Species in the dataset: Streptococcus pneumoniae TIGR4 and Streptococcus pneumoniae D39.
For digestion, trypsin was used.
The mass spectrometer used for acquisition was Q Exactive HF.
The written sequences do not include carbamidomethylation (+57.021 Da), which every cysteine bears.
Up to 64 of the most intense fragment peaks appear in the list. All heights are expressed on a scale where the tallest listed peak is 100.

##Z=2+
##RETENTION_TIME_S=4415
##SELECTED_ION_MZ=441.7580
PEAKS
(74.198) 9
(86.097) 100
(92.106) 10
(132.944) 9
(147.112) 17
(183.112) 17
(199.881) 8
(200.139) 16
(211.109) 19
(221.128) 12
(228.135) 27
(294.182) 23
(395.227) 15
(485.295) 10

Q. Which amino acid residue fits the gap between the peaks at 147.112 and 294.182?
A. Delta = 147.070; match: phenylalanine (F) (residue mass 147.068).

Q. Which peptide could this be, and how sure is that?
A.
- LNLFTFK | 95%

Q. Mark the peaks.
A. 86.097 = L/I immonium; 147.112 = y(1)+; 200.139 = a(2)+; 211.109 = b(2)-NH3+; 228.135 = b(2)+; 294.182 = y(2)+; 395.227 = y(3)+

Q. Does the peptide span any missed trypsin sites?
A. Zero missed sites.

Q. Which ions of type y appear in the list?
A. y1, y2 and y3.

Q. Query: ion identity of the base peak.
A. m/z 86.097 is identified as L/I immonium, representing the immonium ion of leucine or isoleucine.

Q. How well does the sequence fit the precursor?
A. Calculation gives m/z 441.7578, hence an error of +0.4 ppm.